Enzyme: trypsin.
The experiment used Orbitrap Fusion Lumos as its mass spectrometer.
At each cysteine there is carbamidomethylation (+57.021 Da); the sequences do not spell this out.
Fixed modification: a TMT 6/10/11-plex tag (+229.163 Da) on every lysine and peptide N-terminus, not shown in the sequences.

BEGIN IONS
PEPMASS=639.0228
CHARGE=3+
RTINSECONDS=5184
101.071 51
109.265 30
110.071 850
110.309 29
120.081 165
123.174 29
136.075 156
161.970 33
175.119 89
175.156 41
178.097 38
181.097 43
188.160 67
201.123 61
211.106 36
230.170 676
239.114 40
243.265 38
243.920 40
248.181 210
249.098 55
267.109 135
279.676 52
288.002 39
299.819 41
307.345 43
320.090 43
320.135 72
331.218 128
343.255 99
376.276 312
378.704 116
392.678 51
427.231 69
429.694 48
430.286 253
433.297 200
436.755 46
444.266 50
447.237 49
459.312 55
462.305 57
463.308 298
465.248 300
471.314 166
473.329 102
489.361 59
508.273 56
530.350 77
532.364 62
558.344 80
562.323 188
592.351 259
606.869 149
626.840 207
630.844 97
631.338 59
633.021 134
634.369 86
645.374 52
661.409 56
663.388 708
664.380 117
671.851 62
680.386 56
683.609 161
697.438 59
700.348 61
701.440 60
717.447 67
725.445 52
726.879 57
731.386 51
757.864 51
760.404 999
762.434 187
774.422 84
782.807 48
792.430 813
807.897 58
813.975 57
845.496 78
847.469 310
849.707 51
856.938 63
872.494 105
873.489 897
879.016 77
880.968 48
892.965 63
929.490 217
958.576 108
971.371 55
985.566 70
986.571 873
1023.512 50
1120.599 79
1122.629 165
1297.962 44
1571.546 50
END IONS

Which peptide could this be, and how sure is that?
SLQSDLLHEAESK
Match probability: 0.98

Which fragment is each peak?
| m/z | ion |
|---|---|
| 760.404 | b5+ |
| 873.489 | b6+ |
| 986.571 | b7+ |
| 110.071 | imm H |
| 792.430 | y5+ |
| 663.388 | y4+ |
| 230.170 | tag ion |
| 376.276 | y1+ |
| 465.248 | y6++ |
| 463.308 | y2+ |
| 592.351 | y3+ |
| 430.286 | b2+ |
| 929.490 | y6+ |
| 626.840 | b9++ |
| 562.323 | b8++ |
| 267.109 | HE internal |
| 633.021 | p-H2O+++ |
| 958.576 | a7+ |
| 774.422 | y5-H2O+ |
| 558.344 | b3+ |
| 845.496 | a6+ |
| 530.350 | a3+ |
| 726.879 | b11++ |
| 249.098 | HE-H2O internal |
| 645.374 | b4+ |
| 101.071 | imm Q |
| 239.114 | HE-CO internal |

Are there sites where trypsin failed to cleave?
Zero missed sites.

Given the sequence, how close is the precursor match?
Computed m/z 639.0227, giving +0.1 ppm error.